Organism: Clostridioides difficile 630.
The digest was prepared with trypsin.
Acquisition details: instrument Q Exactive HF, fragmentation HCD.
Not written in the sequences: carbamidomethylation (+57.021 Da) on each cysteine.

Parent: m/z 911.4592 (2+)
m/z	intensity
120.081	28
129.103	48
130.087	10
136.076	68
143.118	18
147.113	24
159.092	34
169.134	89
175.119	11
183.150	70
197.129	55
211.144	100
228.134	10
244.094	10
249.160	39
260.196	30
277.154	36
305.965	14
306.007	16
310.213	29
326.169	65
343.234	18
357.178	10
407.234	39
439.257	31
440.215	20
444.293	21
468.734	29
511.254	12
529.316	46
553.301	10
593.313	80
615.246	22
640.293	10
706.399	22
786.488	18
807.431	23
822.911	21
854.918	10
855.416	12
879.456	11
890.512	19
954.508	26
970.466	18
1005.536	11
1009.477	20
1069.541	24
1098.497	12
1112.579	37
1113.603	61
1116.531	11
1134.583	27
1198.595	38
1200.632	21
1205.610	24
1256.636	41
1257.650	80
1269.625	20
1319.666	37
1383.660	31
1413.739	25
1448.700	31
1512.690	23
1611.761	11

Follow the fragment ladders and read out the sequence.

Precursor m/z = 911.4592, charge = 2+, neutral mass = 1820.904 Da.

y series | from C-terminus | start H2O + H+ (19.018):
y1 147.113: +128.095 = K
y2 260.196: +113.083 = L/I
y3 407.234: +147.038 = M(+15.99)
y4 593.313: +186.079 = W
y5 706.399: +113.086 = L/I
y6 807.431: +101.032 = T
y7 954.508: +147.077 = F
y8 1069.541: +115.033 = D
y9 1198.595: +129.054 = E
y10 1269.625: +71.030 = A
y11 1383.660: +114.035 = N
y12 1512.690: +129.030 = E
y13 1611.761: +99.071 = V
Final y -> MH+: 210.15 = a gap that could be L/I + P

With a proton (1.007) as the starting point, the b ladder from the N-terminus reads:
b2 211.144: +210.137 = a gap that could be L/I + P
b3 310.213: +99.069 = V
b4 439.257: +129.044 = E
b5 553.301: +114.044 = N
b(n) 1116.531: +563.230 = residues not identified by this step

So far the sequence reads {210.137}VENAEDFTLWM(ox)LK, with masses in place of the unread parts. Each L may be isoleucine.

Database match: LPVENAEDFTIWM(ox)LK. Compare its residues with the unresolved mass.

210.137: LP, 210.137 by calculation
Total: 1820.902 Da calculated, 1820.904 Da from the precursor.

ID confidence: high, 99%
Fragment annotation: b2 211.14, y4 593.31, a2 183.15, int(PVE) 326.17, y1-H2O 129.10, y4-CH4SO 529.32, y3 407.23, y9 1198.60, y11-CH4SO 1319.67, immonium W 159.09, b4 439.26, y11 1383.66, y12-CH4SO 1448.70, y2 260.20, b3 310.21, immonium F 120.08, y9-CH4SO 1134.58, y7 954.51, y1 147.11, y8 1069.54, y6 807.43, y12 1512.69, y5 706.40, y10 1269.63, int(PVEN) 440.22, y7-CH4SO 890.51, y3-CH4SO 343.23, y14++ isotope 855.42, b10-H2O 1098.50, int(PVENA) 511.25, precursor-CH4SO++ 879.46, b10 1116.53, y13 1611.76, y8-CH4SO 1005.54, b5 553.30, y1-NH3 130.09, int(PVENAE) 640.29, y14++ 854.92